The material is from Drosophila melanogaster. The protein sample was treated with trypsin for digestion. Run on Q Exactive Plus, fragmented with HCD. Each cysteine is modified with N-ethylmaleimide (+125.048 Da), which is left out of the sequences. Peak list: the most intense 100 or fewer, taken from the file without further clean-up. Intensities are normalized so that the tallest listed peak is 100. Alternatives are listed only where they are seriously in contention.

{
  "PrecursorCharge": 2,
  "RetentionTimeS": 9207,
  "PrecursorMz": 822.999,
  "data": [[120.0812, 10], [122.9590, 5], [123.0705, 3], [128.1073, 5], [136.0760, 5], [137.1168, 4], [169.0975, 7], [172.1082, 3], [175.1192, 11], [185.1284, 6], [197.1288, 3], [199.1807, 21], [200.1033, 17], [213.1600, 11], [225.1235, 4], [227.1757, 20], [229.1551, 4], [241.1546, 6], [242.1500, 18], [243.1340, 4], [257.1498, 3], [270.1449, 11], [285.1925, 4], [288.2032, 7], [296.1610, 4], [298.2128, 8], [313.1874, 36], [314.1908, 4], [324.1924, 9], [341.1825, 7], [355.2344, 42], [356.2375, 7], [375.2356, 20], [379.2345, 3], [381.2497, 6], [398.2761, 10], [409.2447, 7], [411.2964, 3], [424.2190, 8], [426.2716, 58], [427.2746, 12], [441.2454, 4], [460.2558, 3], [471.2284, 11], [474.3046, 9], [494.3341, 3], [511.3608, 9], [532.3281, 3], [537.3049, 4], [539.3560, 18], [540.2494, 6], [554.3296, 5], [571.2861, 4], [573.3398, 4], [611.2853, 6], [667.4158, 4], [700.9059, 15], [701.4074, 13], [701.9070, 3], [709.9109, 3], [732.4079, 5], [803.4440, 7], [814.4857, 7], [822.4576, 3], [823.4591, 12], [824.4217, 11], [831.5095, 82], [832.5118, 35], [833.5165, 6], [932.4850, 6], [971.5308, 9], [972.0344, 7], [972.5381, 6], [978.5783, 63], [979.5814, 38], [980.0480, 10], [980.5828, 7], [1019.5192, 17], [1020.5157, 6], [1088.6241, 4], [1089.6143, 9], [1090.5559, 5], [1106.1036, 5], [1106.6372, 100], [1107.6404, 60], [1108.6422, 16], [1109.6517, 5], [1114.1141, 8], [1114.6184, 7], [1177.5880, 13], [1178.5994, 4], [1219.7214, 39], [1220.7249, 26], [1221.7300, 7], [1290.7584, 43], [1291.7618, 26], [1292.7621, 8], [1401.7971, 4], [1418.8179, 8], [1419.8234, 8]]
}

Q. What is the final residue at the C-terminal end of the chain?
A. Arginine, written R.

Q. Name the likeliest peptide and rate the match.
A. ILQAIQFPFLVSLR
Confidence: almost certain, 99%

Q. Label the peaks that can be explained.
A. 120.0812 (imm. F) | 172.1082 (internal QA-CO) | 175.1192 (y1+) | 185.1284 (internal AI) | 199.1807 (a2+) | 200.1033 (internal QA) | 213.1600 (internal LV) | 227.1757 (b2+) | 242.1500 (internal LQ) | 288.2032 (y2+) | 313.1874 (internal LQA) | 314.1908 (internal LQA isotope) | 355.2344 (b3+) | 356.2375 (b3+ isotope) | 375.2356 (y3+) | 398.2761 (a4+) | 409.2447 (b4-NH3+) | 426.2716 (b4+) | 427.2746 (b4+ isotope) | 441.2454 (internal QAIQ) | 460.2558 (internal AIQF) | 474.3046 (y4+) | 511.3608 (a5+) | 539.3560 (b5+) | 667.4158 (b6+) | 700.9059 (y12-H2O++) | 701.4074 (y12-H2O++ isotope) | 701.9070 (y12-H2O++ 2nd isotope) | 709.9109 (y12++) | 814.4857 (b7+) | 831.5095 (y7+) | 832.5118 (y7+ isotope) | 833.5165 (y7+ 2nd isotope) | 978.5783 (y8+) | 979.5814 (y8+ isotope) | 980.5828 (y8+ 2nd isotope) | 1088.6241 (y9-H2O+) | 1089.6143 (y9-NH3+) | 1106.6372 (y9+) | 1107.6404 (y9+ isotope) | 1108.6422 (y9+ 2nd isotope) | 1109.6517 (y9+ 3rd isotope) | 1219.7214 (y10+) | 1220.7249 (y10+ isotope) | 1221.7300 (y10+ 2nd isotope) | 1290.7584 (y11+) | 1291.7618 (y11+ isotope) | 1292.7621 (y11+ 2nd isotope) | 1401.7971 (y12-NH3+) | 1418.8179 (y12+) | 1419.8234 (y12+ isotope)

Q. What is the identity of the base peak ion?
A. The ion y9+ gives the peak at m/z 1106.6372; it corresponds to the last 9 residues (QFPFLVSLR), charge 1+.

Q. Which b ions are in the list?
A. b2, b3, b4, b5, b6 and b7.

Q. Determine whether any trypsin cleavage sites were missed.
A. No.